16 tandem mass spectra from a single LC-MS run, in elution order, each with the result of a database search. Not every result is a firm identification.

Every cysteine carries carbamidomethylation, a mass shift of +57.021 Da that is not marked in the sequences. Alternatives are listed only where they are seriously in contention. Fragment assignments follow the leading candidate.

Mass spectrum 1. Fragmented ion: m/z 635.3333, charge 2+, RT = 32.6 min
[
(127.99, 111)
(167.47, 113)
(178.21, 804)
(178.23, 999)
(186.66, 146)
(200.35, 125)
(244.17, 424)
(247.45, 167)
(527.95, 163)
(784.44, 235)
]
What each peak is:
  244.17 y2 +PK
  784.44 y6
Match: K(+114.04)QDPEWKPK
Reliability: strong
Could also be: nothing close
Error: +0.6 ppm; Bond coverage: 2 of 8

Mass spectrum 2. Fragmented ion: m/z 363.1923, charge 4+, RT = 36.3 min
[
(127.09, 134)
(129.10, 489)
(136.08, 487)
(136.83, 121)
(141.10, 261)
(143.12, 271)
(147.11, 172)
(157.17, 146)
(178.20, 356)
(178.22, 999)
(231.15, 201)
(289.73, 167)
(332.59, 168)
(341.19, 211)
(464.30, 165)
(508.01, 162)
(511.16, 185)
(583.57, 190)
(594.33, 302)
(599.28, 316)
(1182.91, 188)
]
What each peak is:
  147.11 y1 +K
  341.19 y3 +HG
  599.28 y5 +EE
  129.10 y1-H2O
  136.08 imm. Y
Match: KFK(+114.04)YGIEEHGK
Reliability: moderate
Could also be: K(+114.04)FKYGIEEHGK (very weak)
These differ only in where the modification sits.

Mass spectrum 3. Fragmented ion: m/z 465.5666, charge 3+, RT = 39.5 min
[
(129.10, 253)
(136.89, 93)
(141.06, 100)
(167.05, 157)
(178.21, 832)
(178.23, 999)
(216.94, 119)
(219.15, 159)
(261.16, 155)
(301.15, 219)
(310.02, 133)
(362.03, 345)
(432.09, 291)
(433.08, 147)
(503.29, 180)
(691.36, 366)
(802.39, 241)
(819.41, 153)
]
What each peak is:
  261.16 y2 +NK
  503.29 y3 +K(+114.04)
  691.36 y5 +GM
  819.41 y6 +Q
  301.15 b3 +NSV
  129.10 y1-H2O
  802.39 y6-NH3
Match: NSVFQQGMK(+114.04)NK
Reliability: very strong
Could also be: nothing close
Error: +0.5 ppm; Bond coverage: 5 of 10

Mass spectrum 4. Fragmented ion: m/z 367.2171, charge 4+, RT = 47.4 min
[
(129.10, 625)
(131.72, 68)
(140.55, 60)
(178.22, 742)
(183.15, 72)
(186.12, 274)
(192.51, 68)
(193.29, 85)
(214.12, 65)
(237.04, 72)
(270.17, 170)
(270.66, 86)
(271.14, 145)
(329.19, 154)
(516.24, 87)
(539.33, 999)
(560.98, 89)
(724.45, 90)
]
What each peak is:
  329.19 y3 +GPR
  539.33 y5 +PL
  270.17 y5^2
  724.45 y7 +GK
  516.24 b4
Match: AK(+114.04)SDLLGKPLGPR
Reliability: moderate
Could also be: AKSDLLGK(+114.04)PLGPR (very weak)
These differ only in where the modification sits.

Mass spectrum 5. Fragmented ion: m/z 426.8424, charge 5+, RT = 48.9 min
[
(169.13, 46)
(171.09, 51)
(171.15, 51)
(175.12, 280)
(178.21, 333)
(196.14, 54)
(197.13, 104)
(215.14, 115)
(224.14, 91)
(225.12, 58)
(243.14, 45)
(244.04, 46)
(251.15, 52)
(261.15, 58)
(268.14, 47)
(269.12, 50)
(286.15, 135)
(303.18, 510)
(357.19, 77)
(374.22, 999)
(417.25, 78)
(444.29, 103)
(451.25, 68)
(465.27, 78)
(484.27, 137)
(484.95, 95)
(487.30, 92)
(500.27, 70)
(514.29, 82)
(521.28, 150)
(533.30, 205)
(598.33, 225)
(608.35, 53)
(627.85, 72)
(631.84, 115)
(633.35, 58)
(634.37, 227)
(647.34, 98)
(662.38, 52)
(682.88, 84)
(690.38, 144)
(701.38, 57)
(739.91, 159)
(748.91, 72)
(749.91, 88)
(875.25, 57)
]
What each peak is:
  175.12 y1 +R
  303.18 y2 +Q
  374.22 y3 +A
  487.30 y4 +I
  634.37 y5 +F
  243.14 b2 +EL
  500.27 b4 +EK
  748.91 b12^2
  286.15 y2-NH3
  357.19 y3-NH3
  225.12 b2-H2O
  690.38 b11-H2O^2
  739.91 b12-H2O^2
  215.14 a2
  533.30 precursor^4
Match: ELEKK(+114.04)FSGKHVVFIAQR
Reliability: very weak
Could also be: ELEKKFSGK(+114.04)HVVFIAQR (very weak); ELEK(+114.04)KFSGKHVVFIAQR (very weak)
These differ only in where the modification sits.

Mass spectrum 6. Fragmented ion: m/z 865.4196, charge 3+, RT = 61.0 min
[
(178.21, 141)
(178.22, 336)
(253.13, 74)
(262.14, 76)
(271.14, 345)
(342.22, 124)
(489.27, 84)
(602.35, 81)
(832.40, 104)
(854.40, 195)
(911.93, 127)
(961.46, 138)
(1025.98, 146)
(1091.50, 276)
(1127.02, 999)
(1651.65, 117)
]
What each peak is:
  262.14 y2 +DK
  489.27 y5 +GGL
  602.35 y6 +I
  854.40 y15^2
  911.93 y16^2 +D
  961.46 y17^2 +V
  1025.98 y18^2 +E
  1091.50 y19^2 +M
  1127.02 y20^2 +A
  342.22 b2 +VK(+114.04)
Match: VK(+114.04)AMEVDERPTEQYSDIGGLDK
Reliability: strong
Could also be: nothing close
Error: +1.5 ppm; Bond coverage: 9 of 21

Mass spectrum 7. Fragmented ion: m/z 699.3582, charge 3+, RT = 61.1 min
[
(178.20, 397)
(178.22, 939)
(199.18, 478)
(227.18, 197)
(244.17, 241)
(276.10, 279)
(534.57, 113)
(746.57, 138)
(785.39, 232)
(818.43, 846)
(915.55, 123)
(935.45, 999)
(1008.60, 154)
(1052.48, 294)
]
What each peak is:
  244.17 y2 +PK
  818.43 y7
  785.39 y13^2
  935.45 y16^2 +GNE
  227.18 b2 +LI
  199.18 a2
Match: LIGNESK(+114.04)GEHVPGFCLPK
Reliability: weak
Could also be: nothing close

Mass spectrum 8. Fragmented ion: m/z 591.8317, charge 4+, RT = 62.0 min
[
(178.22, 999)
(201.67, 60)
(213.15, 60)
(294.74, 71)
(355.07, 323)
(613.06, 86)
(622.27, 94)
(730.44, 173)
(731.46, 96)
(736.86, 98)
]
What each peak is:
  730.44 y7
Match: K(+114.04)NEYSIPKHINPVAASLIQK
Reliability: weak
Could also be: KNEYSIPK(+114.04)HINPVAASLIQK (very weak)
These differ only in where the modification sits.

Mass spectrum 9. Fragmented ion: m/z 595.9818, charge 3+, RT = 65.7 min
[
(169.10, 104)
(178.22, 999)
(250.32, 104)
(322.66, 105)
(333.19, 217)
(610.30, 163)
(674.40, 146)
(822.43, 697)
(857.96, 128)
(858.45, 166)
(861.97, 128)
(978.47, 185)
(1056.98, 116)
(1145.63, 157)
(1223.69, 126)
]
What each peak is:
  333.19 y2 +WK
  674.40 y4 +K(+114.04)V
  822.43 y13^2
  857.96 y14^2 +A
Match: AAGGFTHDELLK(+114.04)VWK
Reliability: strong
Could also be: nothing close
Error: +1.5 ppm; Bond coverage: 4 of 14

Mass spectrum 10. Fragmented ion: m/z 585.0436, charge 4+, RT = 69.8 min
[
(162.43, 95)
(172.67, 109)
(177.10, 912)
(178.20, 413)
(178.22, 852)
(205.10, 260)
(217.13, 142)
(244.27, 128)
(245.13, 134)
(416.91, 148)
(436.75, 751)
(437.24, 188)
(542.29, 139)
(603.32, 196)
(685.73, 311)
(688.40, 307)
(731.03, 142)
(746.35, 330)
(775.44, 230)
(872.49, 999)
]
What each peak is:
  688.40 y7
  775.44 y8 +S
  872.49 y9 +P
  436.75 y9^2
  205.10 b2 +GF
  177.10 a2
  217.13 PF-CO internal
  245.13 PF internal
  746.35 PFSGK(+114.04)D internal
Match: GFGDPFSGK(+114.04)DPFVPSSAAKPSK
Reliability: weak
Could also be: nothing close

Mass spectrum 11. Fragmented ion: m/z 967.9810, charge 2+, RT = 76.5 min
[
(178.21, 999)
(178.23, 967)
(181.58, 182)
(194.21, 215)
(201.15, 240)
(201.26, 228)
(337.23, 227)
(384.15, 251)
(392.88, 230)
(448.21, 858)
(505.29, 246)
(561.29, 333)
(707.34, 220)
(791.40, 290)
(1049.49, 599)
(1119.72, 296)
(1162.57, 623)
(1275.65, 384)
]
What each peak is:
  448.21 y4
  561.29 y5 +I
  791.40 y7 +VM
  1049.49 y9 +EE
  1162.57 y10 +I
  1275.65 y11 +L
Match: LGSCK(+114.04)LIEEVMIGEDK
Reliability: strong
Could also be: nothing close
Error: -0.8 ppm; Bond coverage: 6 of 15

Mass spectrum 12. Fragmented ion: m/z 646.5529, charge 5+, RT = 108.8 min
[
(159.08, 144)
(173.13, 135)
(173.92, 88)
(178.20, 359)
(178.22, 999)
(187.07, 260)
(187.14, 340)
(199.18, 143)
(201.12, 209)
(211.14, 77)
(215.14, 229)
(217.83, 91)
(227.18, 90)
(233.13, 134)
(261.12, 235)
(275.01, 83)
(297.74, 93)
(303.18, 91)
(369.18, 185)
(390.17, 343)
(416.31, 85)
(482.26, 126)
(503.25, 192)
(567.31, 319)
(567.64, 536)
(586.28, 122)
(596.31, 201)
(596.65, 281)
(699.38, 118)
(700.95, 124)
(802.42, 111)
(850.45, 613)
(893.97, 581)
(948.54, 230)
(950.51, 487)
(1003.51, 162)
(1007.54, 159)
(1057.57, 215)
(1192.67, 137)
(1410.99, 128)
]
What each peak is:
  201.12 y5^3
  948.54 y8 +PHL
  1192.67 y10 +ML
  850.45 y14^2
  567.31 y14^3
  893.97 y15^2 +S
  596.31 y15^3
  950.51 y16^2 +L
  1057.57 y18^2 +TL
  187.07 b2 +GE
  369.18 b4-H2O
  482.26 b5-H2O
  159.08 a2
  187.14 IT-CO internal
  199.18 II-CO internal
  215.14 IT internal
  227.18 II internal
  233.13 PY-CO internal
  261.12 PY internal
  390.17 PYE internal
  503.25 IPYE internal
  567.64 y14^3 isotope
  596.65 y15^3 isotope
Match: GELSIIPYEITLLSPCLHMLPHLHFGLK
Reliability: strong
Could also be: nothing close
Error: +1.3 ppm; Bond coverage: 8 of 27

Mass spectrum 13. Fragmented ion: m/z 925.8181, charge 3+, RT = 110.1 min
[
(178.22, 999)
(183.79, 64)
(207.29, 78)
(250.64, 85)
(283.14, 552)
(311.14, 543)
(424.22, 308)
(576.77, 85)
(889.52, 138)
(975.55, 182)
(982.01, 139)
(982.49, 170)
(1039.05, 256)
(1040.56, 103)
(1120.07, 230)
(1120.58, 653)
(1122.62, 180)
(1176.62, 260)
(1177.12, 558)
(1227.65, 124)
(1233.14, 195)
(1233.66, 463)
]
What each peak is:
  975.55 y8
  1122.62 y9 +F
  982.01 y17^2
  1120.07 y19^2 +YI
  1176.62 y20^2 +L
  311.14 b2 +FY
  424.22 b3 +L
  283.14 a2
  1177.12 y20^2 isotope
Match: FYLLYIRPEGQDSAFSWTDLLLK
Reliability: strong
Could also be: nothing close
Error: +0.2 ppm; Bond coverage: 6 of 22

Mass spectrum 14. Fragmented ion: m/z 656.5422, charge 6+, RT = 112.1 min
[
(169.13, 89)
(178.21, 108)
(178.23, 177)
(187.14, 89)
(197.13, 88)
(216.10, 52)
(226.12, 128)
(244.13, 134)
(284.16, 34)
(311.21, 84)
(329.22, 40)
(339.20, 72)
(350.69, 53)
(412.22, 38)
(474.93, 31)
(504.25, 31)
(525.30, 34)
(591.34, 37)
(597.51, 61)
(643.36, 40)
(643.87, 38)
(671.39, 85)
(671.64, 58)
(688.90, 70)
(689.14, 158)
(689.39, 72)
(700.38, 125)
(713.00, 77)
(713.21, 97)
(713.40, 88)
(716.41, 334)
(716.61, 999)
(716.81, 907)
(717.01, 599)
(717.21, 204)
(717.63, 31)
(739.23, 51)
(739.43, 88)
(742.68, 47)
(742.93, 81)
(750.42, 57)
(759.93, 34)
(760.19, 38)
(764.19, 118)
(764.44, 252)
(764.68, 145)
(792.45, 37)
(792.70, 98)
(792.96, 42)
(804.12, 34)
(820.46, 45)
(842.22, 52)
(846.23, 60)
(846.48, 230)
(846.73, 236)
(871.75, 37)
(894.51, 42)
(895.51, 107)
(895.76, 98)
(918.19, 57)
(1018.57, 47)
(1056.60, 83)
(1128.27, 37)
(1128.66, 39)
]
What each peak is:
  504.25 y5
  700.38 y7 +PV
  350.69 y7^2
  643.36 y13^2
  474.93 y14^3 +H
  846.48 y23^3
  894.51 y25^3 +GS
  918.19 y26^3 +A
  1018.57 y29^3 +STI
  244.13 b3 +AAT
  591.34 y12-NH3^2
  759.93 y15-NH3^2
  226.12 b3-H2O
  339.20 b4-H2O
  750.42 b8-H2O
Match: AATIPVSQISTIAGSKLKEIFDKIHSLLSGKPVQSGGR
Reliability: weak
Could also be: nothing close

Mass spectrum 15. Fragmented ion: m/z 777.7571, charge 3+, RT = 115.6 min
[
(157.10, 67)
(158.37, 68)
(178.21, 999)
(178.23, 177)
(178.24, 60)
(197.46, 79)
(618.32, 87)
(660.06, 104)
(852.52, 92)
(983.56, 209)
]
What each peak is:
  852.52 y8
  983.56 y9 +M
  618.32 b11^2
Match: KQNSFVAEAM(+15.99)LLMATILHLGK
Reliability: weak
Could also be: nothing close

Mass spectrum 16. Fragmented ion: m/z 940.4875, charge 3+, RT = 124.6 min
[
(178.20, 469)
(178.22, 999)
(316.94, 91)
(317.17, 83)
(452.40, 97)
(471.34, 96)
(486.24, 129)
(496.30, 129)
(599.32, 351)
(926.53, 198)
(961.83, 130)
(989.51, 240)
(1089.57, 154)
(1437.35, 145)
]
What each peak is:
  496.30 y4
  926.53 y8
  1089.57 y9 +Y
  486.24 b4
  599.32 b5 +L
Match: (-17.03)-QFINLMLPMKETGLMYSIMVHALR
Reliability: weak
Could also be: nothing close

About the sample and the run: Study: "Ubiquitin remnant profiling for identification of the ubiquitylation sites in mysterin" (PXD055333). The sample derives from Homo sapiens. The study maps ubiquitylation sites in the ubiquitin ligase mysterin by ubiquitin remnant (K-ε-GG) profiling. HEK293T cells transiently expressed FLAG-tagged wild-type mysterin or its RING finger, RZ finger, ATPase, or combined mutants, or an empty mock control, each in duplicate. Sample conditions: strain: HEK293T; material: cells; genotype: mysterin RING finger and RZ finger mutant (H4014N/H4509A) overexpression; extract: K-ε-GG ubiquitin remnant peptide enrichment. Digestion of the proteins employed trypsin. Instrument used: Orbitrap Fusion Lumos. Fragmentation used: HCD.